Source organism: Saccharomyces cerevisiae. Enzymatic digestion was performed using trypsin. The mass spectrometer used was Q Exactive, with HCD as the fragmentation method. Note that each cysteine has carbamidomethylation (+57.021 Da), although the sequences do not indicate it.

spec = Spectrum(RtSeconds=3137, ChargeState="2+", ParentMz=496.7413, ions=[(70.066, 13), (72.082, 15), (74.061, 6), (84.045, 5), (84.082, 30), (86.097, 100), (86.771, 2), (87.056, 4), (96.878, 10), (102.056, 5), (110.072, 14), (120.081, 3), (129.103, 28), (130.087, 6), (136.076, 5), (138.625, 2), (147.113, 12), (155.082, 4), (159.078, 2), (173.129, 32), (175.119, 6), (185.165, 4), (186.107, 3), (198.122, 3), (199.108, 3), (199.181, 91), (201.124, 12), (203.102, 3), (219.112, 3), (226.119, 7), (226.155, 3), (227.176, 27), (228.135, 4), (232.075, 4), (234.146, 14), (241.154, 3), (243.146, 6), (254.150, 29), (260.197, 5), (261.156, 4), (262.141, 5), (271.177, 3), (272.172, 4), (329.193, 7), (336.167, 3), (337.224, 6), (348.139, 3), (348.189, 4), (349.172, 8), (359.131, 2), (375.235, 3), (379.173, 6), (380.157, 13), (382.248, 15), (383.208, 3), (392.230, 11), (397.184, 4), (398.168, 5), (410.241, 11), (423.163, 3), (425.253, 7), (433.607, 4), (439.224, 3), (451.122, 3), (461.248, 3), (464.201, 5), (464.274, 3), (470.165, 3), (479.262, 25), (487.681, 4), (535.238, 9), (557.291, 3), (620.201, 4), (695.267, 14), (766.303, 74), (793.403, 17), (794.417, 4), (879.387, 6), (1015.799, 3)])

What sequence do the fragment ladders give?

The precursor has m/z 496.7413 and charge 2+, which gives a neutral mass of 991.468 Da.

y-ion ladder, read starting at the C-terminus, from H2O plus a proton (19.018):
y1 147.113: +128.095 = K
y2 262.141: +115.028 = D
y3 349.172: +87.031 = S
y4 464.201: +115.029 = D
y5 535.238: +71.037 = A
y6 695.267: +160.029 = C(+57.02)
y7 766.303: +71.036 = A
y8 879.387: +113.084 = L/I
From the last y ion to the intact peptide (MH+): 113.09 = L/I

Match = LIACADSDK, mass (calc.) = 991.464 Da. The mass differences alone cannot distinguish L from I.

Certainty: 99%
Ions assigned: y1 147.113, y2 262.141, y3 349.172, y4 464.201, y5 535.238, y6 695.267, y6²⁺ 348.139, y7 766.303, y8 879.387, b2 227.176, y1-H2O 129.103, y1-NH3 130.087, a2 199.181, int. AC 232.075, immonium K-NH3 84.082, immonium L/I 86.097